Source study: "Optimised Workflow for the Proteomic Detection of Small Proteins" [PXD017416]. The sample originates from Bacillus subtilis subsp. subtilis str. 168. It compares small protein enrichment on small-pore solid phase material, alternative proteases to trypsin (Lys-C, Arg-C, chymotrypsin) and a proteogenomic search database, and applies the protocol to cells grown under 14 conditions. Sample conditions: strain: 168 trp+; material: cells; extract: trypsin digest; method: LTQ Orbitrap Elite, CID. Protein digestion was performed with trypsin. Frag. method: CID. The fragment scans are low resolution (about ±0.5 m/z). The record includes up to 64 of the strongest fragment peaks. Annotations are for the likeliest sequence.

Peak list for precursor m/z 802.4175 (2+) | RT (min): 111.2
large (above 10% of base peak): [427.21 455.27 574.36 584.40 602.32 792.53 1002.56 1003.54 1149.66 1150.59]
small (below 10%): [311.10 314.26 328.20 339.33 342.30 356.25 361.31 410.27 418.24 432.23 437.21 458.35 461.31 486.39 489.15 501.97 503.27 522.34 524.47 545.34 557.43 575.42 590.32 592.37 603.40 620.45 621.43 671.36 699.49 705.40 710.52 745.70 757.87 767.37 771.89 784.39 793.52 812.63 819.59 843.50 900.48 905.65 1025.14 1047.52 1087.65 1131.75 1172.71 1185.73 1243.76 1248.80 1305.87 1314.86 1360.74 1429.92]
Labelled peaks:
m/z 361.31: y3
m/z 432.23: y4
m/z 705.40: y6
m/z 792.53: y7
m/z 905.65: y8
m/z 1002.56: y9
m/z 1149.66: y10
m/z 1248.80: y11
m/z 1305.87: y12
m/z 710.52: y14 2+
m/z 356.25: b5
m/z 455.27: b6
m/z 602.32: b7
m/z 699.49: b8
m/z 1172.71: b12
m/z 1243.76: b13
m/z 1429.92: b15
m/z 437.21: b6-H2O
m/z 584.40: b7-H2O
m/z 427.21: a6
m/z 574.36: a7
m/z 603.40: b7 13C
m/z 1003.54: y9 13C
m/z 1150.59: y10 13C
Call: ALGGGVFPISC(cam)IAADR
Reliability: near certain, 99%
Modifications: carbamidomethylation on C11
Theoretical neutral mass: 1602.8188 Da
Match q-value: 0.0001
From protein: Ornithine aminotransferase (rocD, P38021)
Protein's organism: Bacillus subtilis
Order not fixed by the main ion series: A1-L2, C11-I12, A14-D15